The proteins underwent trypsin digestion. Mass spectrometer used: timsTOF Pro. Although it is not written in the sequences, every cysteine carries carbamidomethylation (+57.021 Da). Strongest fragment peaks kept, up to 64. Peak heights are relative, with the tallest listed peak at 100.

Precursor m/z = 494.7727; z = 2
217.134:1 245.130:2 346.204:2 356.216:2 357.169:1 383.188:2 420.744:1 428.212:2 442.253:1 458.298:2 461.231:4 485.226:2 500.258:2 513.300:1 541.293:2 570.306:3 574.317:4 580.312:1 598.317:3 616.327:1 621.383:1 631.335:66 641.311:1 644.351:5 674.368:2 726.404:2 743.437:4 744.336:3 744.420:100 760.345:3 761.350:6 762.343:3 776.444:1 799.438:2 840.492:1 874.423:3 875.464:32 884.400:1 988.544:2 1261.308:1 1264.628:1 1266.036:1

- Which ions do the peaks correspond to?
    346.204 y4+
  461.231 y5+ +D
  574.317 y6+ +L
  631.335 y7+ +G
  744.420 y8+ +L
  875.464 y9+ +M
  245.130 b2+ +LM
  726.404 y8-H2O+
  217.134 a2+
  988.544 precursor+

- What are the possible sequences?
  #1 LMLGLDAAGK, 99%

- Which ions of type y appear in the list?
  y4, y5, y6, y7, y8 and y9.

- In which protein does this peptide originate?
  ADP-ribosylation factor 6 (PDIGIT_LOCUS5717, A0A9W4UDE7), residues 21 to 30.

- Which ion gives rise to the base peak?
  The m/z 744.420 peak is y8+, meaning the last 8 residues (LGLDAAGK), charge 1+.

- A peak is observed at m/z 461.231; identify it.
  Peak at m/z 461.231, assigned y5+: the last 5 residues (DAAGK), charge 1+.